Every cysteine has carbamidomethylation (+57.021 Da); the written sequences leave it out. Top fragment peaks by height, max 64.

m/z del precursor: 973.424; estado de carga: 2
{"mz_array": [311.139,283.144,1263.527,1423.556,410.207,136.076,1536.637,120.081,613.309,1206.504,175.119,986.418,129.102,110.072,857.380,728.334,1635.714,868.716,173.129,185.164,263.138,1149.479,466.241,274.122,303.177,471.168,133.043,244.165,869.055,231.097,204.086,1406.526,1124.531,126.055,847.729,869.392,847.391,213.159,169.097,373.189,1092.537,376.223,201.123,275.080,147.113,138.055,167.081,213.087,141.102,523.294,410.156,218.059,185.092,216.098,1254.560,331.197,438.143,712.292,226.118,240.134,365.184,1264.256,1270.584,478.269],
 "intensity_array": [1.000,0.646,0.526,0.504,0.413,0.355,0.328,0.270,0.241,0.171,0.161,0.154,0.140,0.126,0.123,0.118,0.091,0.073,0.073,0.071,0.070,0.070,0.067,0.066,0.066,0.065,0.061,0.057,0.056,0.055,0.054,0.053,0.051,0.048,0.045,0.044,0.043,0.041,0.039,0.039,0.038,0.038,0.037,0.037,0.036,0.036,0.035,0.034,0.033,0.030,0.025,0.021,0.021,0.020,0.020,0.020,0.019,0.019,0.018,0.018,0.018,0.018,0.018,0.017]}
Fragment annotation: 175.12 y1 +R, 303.18 y2 +Q, 466.24 y3 +Y, 613.31 y4 +F, 728.33 y5 +D, 857.38 y6 +E, 986.42 y7 +E, 1149.48 y8 +Y, 1206.50 y9 +G, 1263.53 y10 +G, 1423.56 y11 +C, 1536.64 y12 +L, 1635.71 y13 +V, 311.14 b2 +FY, 410.21 b3 +V, 523.29 b4 +L, 1406.53 y11-NH3, 283.14 a2, 185.16 internal VL-CO, 213.16 internal VL, 218.06 internal CG, 263.14 internal YV, 274.12 internal LC, 275.08 internal CGG, 373.19 internal VLC, 376.22 internal YVL, 438.14 internal CGGY, 120.08 imm. F, 133.04 imm. C(cam), 136.08 imm. Y
Putative peptide: FYVLCGGYEEDFYQR
Confidence in the match: 0.99
Modified residues: only the fixed ones; Explained intensity: 80%; Cleavages seen: 13 of 14; Neutral mass: 1944.833 Da

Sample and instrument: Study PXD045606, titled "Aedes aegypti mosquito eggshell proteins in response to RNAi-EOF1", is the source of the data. Taxonomy: Aedes aegypti aegypti. Recorded for this sample: material: eggshell from mature ovarian follicles; extract: 6 M guanidine hydrochloride extraction, gel band; time: 4 days after blood meal. Proteolytic enzyme: trypsin. The spectra were recorded on Q Exactive Plus.